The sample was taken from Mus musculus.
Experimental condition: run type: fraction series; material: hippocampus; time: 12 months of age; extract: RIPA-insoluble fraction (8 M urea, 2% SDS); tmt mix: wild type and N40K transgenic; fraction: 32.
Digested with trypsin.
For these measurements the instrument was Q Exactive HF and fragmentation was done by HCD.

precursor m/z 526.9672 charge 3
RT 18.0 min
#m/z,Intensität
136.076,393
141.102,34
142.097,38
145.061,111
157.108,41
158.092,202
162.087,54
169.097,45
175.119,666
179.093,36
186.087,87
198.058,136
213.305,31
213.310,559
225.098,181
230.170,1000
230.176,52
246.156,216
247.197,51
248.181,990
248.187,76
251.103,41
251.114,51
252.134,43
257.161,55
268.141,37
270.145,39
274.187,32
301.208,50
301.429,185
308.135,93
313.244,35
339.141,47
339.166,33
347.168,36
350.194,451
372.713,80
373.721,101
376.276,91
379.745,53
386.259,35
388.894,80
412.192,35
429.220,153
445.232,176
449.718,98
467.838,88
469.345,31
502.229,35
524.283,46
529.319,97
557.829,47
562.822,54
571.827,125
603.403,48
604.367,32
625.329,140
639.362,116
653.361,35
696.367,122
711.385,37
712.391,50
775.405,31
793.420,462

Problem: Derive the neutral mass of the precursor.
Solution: By the relation M = (m/z − 1.00728) × 3, M is 1577.880 Da.

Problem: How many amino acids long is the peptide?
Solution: The peptide is 12 residues long.

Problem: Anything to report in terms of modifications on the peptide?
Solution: Yes. Present: a TMT 6/10/11-plex tag on K5.

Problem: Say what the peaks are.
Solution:
230.170  tag ion
175.119  y1
793.420  y7
136.076  imm Y
158.092  y1-NH3
429.220  b4
625.329  y5
571.827  b9²⁺
696.367  y6
145.061  b2
257.161  y2-NH3
562.822  b9-H2O²⁺
524.283  y4
252.134  PAT-H2O internal
157.108  y1-H2O
270.145  PAT internal
412.192  b4-NH3
653.361  b10²⁺
274.187  y2
775.405  y7-H2O

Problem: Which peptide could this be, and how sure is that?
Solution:
1. SGQRK(+229.16)PATSYVR	99%

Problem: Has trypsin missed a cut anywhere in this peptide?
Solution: 1; cleavage was missed after R4.

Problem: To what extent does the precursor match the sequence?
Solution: Expected m/z 526.9686; deviation -2.7 ppm.

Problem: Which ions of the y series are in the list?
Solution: y1, y2, y4, y5, y6 and y7.

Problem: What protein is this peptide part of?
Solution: Large ribosomal subunit protein eL28 (Rpl28, P41105), residues 68 to 79.